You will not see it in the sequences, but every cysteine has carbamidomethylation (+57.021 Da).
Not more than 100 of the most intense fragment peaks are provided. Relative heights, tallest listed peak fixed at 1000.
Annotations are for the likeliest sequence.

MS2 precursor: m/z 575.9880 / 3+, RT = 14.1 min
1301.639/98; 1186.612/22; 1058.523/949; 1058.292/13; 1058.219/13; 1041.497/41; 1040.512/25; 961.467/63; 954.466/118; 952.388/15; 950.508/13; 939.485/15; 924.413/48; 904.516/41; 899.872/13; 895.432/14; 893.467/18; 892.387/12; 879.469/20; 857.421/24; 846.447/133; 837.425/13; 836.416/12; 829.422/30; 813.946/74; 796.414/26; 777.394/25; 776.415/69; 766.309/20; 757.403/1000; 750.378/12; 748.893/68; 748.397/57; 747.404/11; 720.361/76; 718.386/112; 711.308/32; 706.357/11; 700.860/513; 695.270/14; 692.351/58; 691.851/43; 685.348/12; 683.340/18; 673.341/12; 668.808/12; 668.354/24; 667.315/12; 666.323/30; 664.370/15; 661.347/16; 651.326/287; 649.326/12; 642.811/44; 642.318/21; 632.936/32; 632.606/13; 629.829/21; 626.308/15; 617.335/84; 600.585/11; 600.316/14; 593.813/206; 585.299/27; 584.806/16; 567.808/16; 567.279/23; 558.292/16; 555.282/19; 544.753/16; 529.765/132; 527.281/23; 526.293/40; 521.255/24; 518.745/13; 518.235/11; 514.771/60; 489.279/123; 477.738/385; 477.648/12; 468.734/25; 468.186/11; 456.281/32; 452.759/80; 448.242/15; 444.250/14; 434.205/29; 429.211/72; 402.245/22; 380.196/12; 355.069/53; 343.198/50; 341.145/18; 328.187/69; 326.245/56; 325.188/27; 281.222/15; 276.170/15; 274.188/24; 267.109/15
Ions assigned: 274.19 is y2 +VR, 402.25 is y3 +Q, 489.28 is y4 +S, 617.34 is y5 +Q, 718.39 is y6 +T, 846.45 is y7 +Q, 961.47 is y8 +D, 1058.52 is y9 +P, 529.77 is y9²⁺, 1186.61 is y10 +K, 593.81 is y10²⁺, 1301.64 is y11 +D, 651.33 is y11²⁺, 700.86 is y12²⁺ +V, 757.40 is y13²⁺ +I, 813.95 is y14²⁺ +I, 326.25 is b3 +VII, 776.42 is b14²⁺, 600.32 is y5-NH3, 829.42 is y7-NH3, 1040.51 is y9-H2O, 1041.50 is y9-NH3, 521.26 is y9-NH3²⁺, 584.81 is y10-H2O²⁺, 585.30 is y10-NH3²⁺, 642.32 is y11-H2O²⁺, 642.81 is y11-NH3²⁺, 691.85 is y12-H2O²⁺, 692.35 is y12-NH3²⁺, 748.40 is y13-H2O²⁺, 748.89 is y13-NH3²⁺, 328.19 is int(IVD), 341.15 is int(PDQ), 343.20 is int(VDK), 456.28 is int(IVDK)
Rank 1: VIIVDKPDQTQSQVR
Certainty: firm, 99%
PTMs: none
Chemical formula: C74H128N22O25
Monoisotopic mass: 1724.9421 Da
Precursor error: +0.0 ppm
Intensity explained: 71%
Bond coverage: 14 of 14

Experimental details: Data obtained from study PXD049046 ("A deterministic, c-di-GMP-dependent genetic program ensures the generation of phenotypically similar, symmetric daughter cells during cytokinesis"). The origin of the sample is Myxococcus xanthus. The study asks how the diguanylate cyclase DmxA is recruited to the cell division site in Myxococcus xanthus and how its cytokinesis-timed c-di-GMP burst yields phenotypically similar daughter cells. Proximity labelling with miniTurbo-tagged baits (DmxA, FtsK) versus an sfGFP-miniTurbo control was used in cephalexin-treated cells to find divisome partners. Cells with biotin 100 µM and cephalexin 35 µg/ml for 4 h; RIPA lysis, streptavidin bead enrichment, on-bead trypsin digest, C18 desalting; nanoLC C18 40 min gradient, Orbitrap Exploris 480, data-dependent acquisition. Experimental condition: material: cells; treatment: biotin 100 µM and cephalexin 35 µg/ml; time: 4 h; medium: 1% CTT liquid medium; extract: streptavidin enrichment of biotinylated proteins, on-bead tryptic digest. The digest was prepared with trypsin. Instrument = Orbitrap Exploris 480; fragmentation = HCD.